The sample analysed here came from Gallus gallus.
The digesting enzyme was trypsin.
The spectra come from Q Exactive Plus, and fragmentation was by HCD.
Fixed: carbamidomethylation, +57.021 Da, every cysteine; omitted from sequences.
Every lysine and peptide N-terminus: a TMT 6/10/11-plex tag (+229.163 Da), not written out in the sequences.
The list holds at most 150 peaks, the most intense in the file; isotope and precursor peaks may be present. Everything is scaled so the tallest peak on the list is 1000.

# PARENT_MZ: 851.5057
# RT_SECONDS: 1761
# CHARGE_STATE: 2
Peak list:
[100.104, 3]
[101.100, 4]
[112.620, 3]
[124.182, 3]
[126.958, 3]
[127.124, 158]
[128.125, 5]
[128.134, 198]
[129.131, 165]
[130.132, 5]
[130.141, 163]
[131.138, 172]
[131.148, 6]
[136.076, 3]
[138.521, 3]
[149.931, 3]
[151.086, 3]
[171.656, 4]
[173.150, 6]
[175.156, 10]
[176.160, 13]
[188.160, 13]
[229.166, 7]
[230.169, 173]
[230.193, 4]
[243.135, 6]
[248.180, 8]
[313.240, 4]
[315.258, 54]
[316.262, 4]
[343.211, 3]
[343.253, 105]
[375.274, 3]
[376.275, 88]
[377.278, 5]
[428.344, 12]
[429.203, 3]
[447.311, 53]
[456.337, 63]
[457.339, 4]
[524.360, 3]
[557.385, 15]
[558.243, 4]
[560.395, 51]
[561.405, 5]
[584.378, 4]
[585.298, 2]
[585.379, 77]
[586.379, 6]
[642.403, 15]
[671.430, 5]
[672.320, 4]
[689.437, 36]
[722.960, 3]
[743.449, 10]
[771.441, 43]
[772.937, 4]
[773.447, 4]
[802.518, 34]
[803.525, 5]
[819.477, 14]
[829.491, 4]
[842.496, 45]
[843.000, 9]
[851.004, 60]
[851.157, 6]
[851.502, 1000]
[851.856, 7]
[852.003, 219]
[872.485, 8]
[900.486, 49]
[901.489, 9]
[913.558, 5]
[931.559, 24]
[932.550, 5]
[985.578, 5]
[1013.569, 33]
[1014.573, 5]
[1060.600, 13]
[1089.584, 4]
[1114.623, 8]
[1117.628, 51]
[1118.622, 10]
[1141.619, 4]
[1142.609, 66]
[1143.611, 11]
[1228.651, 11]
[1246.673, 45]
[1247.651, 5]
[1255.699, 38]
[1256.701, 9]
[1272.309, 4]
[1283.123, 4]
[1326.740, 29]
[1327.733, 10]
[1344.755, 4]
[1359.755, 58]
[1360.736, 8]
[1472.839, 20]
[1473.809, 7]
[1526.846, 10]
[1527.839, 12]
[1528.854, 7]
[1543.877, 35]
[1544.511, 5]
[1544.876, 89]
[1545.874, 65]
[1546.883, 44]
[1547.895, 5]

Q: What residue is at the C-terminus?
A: It is lysine (K).

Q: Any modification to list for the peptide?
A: Negative.

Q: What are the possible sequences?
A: {"LLEGEELELAK": "99%"}

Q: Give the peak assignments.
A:
y1: 376.275
y2: 447.311
y3: 560.395
y4: 689.437
y5: 802.518
y6: 931.559
y7: 1060.600
y8: 1117.628
y9: 1246.673
y10: 1359.755
b1: 343.253
b2: 456.337
b3: 585.379
b4: 642.403
b5: 771.441
b6: 900.486
b7: 1013.569
b8: 1142.609
b9: 1255.699
b10: 1326.740
y4-H2O: 671.430
y6-H2O: 913.558
y9-H2O: 1228.651
a1: 315.258
a2: 428.344
a3: 557.385
a5: 743.449
a6: 872.485
a7: 985.578
a8: 1114.623
p-H2O(2+): 842.496
p(2+): 851.502
int LE: 243.135
intact tag: 230.169
reporter ion: 127.124
reporter ion: 128.125
reporter ion: 128.134
reporter ion: 129.131
reporter ion: 130.132
reporter ion: 130.141
reporter ion: 131.138
reporter ion: 131.148
a1 iso1: 316.262
y1 iso1: 377.278
b2 iso1: 457.339
b3 iso1: 586.379
y5 iso1: 803.525
p-H2O(2+) iso1: 843.000
p(2+) iso1: 852.003
b6 iso1: 901.489
b7 iso1: 1014.573
y8 iso1: 1118.622
b8 iso1: 1143.611
b9 iso1: 1256.701
b10 iso1: 1327.733

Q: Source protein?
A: Nuclear mitotic apparatus protein 1 (NUMA1, A0A8V0XFM5), residues 302 to 312 (other genes whose proteins hold it: 1).

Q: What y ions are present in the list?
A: y1, y2, y3, y4, y5, y6, y7, y8, y9 and y10.

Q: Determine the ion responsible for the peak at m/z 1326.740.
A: The peak at m/z 1326.740 comes from b10, that is, the first 10 residues (LLEGEELELA), charge 1+.